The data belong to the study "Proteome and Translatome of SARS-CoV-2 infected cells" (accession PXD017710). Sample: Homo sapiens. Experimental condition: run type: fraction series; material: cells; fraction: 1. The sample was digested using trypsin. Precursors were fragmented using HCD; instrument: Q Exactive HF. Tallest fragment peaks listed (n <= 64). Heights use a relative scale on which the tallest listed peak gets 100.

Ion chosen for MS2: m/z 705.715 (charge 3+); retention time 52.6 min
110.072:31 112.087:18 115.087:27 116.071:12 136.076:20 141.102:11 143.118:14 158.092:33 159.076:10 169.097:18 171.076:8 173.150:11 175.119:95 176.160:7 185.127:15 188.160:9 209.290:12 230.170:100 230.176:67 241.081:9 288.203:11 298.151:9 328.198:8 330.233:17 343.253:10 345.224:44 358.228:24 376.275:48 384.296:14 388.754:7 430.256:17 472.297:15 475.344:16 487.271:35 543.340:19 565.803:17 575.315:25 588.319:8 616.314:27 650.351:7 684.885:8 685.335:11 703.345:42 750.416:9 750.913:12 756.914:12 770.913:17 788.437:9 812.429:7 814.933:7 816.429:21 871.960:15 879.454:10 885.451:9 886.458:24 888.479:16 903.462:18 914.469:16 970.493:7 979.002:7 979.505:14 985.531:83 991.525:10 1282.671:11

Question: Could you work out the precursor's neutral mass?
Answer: 2114.123 Da, the result of (m/z minus 1.00728) times 3.

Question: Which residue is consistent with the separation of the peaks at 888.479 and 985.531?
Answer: A gap of 97.052 fits proline (P), residue mass 97.053.

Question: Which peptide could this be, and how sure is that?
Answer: [TMT6plex]-QEESLSARPALETEGLR [secure, 99%]

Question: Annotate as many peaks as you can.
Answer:
Imm-R-17 112.087
int PA-28 141.102
y1-17 158.092
int SA 159.076
int PA 169.097
y1 175.119
int AL 185.127
intact tag 230.170
y2 288.203
y3-17 328.198
a1 330.233
y3 345.224
b1 358.228
b2 487.271
b8(2+) 565.803
y5 575.315
a3 588.319
b3 616.314
y12(2+) 650.351
b4-18 685.335
b4 703.345
y14(2+) 750.416
y14(2+) M+1 750.913
b12(2+) 770.913
a5 788.437
b13-18(2+) 812.429
y15(2+) 814.933
b5 816.429
y16(2+) 879.454
b6-18 885.451
y8 888.479
b6 903.462
b15(2+) 914.469
y9 985.531
y12-17 1282.671

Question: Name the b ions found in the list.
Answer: b1, b2, b3, b4, b5, b6, b8, b12 and b15.

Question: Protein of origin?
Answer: Selenoprotein S (SELENOS, Q9BQE4), residues 4 to 20.

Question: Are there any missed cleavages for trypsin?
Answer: Count: 0.